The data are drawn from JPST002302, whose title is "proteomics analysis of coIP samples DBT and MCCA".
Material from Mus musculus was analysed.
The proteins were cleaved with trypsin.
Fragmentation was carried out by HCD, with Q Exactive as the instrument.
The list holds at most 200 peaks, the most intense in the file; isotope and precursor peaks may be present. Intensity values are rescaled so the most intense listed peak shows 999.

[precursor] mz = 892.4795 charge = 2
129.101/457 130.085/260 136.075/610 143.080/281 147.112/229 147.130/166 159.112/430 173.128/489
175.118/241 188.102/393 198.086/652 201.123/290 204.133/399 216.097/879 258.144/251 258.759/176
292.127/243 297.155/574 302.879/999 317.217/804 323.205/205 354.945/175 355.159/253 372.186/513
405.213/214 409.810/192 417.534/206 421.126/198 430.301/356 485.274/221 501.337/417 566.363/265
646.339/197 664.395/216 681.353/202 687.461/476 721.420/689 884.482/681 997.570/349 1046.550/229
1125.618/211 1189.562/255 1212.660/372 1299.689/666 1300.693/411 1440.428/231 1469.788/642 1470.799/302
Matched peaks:
147.112  y1
204.133  y2
317.217  y3
430.301  y4
501.337  y5
664.395  y6
721.420  y7
884.482  y8
997.570  y9
1125.618  y10
1212.660  y11
1299.689  y12
1469.788  y14
216.097  b2
372.186  b4
485.274  b5
129.101  y1-18
130.085  y1-17
198.086  b2-18
297.155  b3-18
355.159  b4-17
188.102  a2
173.128  int(TV-28)
201.123  int(TV)
258.144  int(TVG)
292.127  int(GYA)
405.213  int(QLY)
136.075  immonium Y
1300.693  y12 isotope
1470.799  y14 isotope
Peptide matches: {"NTVGLSSQLYGYALLGK": 0.99}
Elemental formula: C81H130N20O25
Calculated mass: 1782.9516 Da
Mass error: -4.0 ppm
Explained intensity: 72%
Protein: Small ribosomal subunit protein mS27 (Mrps27, Q8BK72)
Residues: 217-233
Species: Mus musculus
Observed mass: 1782.944 Da